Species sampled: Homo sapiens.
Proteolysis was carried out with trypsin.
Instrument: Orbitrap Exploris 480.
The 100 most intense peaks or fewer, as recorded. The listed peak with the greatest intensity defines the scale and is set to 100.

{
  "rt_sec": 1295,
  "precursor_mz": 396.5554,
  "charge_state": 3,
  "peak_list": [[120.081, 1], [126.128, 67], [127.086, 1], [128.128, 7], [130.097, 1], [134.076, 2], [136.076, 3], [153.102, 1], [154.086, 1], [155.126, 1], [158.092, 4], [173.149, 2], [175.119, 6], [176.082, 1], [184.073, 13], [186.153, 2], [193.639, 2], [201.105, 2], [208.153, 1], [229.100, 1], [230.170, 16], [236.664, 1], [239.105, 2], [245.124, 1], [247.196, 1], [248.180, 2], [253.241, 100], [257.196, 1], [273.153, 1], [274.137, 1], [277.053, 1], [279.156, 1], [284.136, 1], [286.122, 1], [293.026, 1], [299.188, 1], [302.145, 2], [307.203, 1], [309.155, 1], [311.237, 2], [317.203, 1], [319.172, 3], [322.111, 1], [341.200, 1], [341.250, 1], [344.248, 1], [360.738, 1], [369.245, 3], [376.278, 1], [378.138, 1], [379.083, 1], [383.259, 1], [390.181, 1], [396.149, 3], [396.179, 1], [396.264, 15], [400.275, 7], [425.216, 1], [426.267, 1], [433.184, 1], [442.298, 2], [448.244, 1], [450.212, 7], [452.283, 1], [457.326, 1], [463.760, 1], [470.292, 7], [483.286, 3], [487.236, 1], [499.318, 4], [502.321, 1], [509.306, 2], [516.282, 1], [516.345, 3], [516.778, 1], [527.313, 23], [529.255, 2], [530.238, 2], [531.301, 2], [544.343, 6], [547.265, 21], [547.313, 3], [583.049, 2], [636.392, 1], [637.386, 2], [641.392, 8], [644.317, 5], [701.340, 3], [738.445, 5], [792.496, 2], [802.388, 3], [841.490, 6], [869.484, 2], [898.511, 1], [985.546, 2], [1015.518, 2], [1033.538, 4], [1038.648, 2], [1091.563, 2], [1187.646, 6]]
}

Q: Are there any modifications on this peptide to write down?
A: Yes: a TMT 6/10/11-plex tag on the N-terminus.

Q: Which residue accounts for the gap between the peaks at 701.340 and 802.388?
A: The gap is 101.048, which matches threonine (T), residue mass 101.048.

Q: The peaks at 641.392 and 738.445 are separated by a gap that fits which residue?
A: A gap of 97.053 fits proline (P), residue mass 97.053.

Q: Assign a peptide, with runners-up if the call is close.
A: [TMT6plex]-RTGPPMGSR (near certain)

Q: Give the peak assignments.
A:
175.12: y1
319.17: y3
450.21: y4
547.27: y5
274.14: y5(2+)
644.32: y6
701.34: y7
802.39: y8
193.64: b1(2+)
544.34: b3
641.39: b4
738.45: b5
869.48: b6
463.76: b7(2+)
158.09: y1-NH3
245.12: y2-NH3
302.15: y3-NH3
433.18: y4-NH3
529.26: y5-H2O
530.24: y5-NH3
470.29: b2-NH3
527.31: b3-NH3
516.35: a3
841.49: a6
1187.65: precursor
286.12: int PMG
230.17: intact tag
126.13: reporter
128.13: reporter

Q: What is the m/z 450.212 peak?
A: At m/z 450.212 the ion is y4, which denotes the last 4 residues (MGSR), charge 1+.

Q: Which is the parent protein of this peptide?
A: Eukaryotic translation initiation factor 4H (EIF4H, Q15056), residues 175 to 183.